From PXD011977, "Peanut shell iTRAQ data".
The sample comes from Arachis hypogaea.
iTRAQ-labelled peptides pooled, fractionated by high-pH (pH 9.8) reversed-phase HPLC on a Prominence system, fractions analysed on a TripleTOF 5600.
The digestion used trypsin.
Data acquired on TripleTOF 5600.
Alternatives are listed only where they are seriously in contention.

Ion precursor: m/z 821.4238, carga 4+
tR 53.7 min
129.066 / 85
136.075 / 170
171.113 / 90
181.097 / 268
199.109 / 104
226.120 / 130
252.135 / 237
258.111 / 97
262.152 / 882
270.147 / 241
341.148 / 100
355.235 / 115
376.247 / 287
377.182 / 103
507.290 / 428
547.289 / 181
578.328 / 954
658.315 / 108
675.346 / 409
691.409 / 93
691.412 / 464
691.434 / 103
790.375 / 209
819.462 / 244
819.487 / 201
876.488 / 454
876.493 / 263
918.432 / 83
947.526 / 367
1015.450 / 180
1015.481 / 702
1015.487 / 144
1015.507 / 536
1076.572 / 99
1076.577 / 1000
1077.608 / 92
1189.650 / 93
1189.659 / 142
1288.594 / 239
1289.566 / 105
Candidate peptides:
1. (itraq8)-AMALQGAEILFYPTAIGSEPQDQGLDSR	very strong
Mods: an iTRAQ 8-plex tag on the N-terminus
Elemental formula: C137[13C]7H228N37[15N]O47S
Precursor error: +3.5 ppm
Matched intensity: 71%
Cleavages seen: 17 of 27
Residues whose order the peaks leave open: L10-I16, G17-E19, G24-L25, S27-R28
Ions assigned:
- 129.066: int(GA)
- 136.075: imm(Y)
- 171.113: int(IG)
- 181.097: int(PT-H2O)
- 199.109: int(PT)
- 226.120: int(PQ)
- 252.135: int(PTA-H2O)
- 258.111: int(GAE)
- 262.152: y2
- 270.147: int(PTA)
- 341.148: int(PQD)
- 376.247: b1
- 377.182: y3
- 507.290: b2
- 547.289: y5
- 578.328: b3
- 658.315: y6-NH3
- 675.346: y6
- 691.412: b4
- 790.375: y7
- 819.462: b5
- 876.493: b6
- 918.432: y8
- 947.526: b7
- 1015.481: y9
- 1076.572: b8
- 1189.659: b9
- 1288.594: y12